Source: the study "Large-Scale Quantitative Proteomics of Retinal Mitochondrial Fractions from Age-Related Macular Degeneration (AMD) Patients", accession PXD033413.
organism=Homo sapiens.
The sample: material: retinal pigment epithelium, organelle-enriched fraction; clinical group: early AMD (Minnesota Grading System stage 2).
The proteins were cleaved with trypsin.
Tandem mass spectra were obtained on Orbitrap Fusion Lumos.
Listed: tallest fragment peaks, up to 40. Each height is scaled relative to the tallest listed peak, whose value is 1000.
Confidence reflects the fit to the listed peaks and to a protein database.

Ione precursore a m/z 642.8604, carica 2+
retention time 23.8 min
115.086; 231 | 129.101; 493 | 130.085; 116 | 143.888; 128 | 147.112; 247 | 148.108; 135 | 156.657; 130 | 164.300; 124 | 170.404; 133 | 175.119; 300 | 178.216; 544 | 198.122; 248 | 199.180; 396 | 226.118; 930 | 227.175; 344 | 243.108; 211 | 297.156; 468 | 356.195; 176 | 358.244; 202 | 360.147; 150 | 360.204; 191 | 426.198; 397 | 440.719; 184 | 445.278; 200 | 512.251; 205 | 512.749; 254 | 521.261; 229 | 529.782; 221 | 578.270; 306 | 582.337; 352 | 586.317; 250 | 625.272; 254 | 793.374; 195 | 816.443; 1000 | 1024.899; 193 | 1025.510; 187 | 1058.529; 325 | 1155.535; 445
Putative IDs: {"LLNQPHHGAGIK": "firm, 99%"}
Molecular formula: C57H93N19O15
Protein match: Conserved oligomeric Golgi complex subunit 1 (COG1, Q8WTW3)
Position in protein: 241-252
Organism: Homo sapiens
Residues the ladder does not order: N3-Q4, G8-G10
Peaks accounted for: y1-H2O (129.101), y1-NH3 (130.085), y1 (147.112), a2 (199.180), b2 (227.175), internal LNQ (356.195), y7++ (360.204), b8-NH3++ (440.719), y5 (445.278), y10-NH3++ (521.261), y10++ (529.782), y6 (582.337), y11++ (586.317), y8 (816.443), b10 (1025.510), y10 (1058.529)